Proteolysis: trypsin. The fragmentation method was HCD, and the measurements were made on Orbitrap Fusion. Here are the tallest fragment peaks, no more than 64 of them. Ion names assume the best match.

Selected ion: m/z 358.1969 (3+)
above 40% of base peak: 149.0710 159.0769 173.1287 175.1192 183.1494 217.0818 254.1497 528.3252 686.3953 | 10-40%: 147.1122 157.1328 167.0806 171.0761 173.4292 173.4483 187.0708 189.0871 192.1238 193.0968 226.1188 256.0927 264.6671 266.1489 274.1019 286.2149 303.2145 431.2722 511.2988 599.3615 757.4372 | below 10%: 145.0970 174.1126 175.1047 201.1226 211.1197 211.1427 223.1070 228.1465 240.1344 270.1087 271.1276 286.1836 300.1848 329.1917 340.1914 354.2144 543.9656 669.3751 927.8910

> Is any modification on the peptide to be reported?
No modifications to list.

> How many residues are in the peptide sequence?
A total of 10 residues.

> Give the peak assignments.
175.1192 y1 +R | 303.2145 y2 +K | 431.2722 y3 +Q | 528.3252 y4 +P | 264.6671 y4++ | 599.3615 y5 +A | 300.1848 y5++ | 686.3953 y6 +S | 757.4372 y7 +A | 201.1226 b2 +VT | 511.2988 y4-NH3 | 173.1287 a2 | 159.0769 internal AS | 187.0708 internal DA | 189.0871 internal TD-CO | 217.0818 internal TD | 226.1188 internal PQ | 256.0927 internal DAS-H2O | 274.1019 internal DAS | 354.2144 internal PQK

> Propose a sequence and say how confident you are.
{"VTDASAPQKR": "99%"}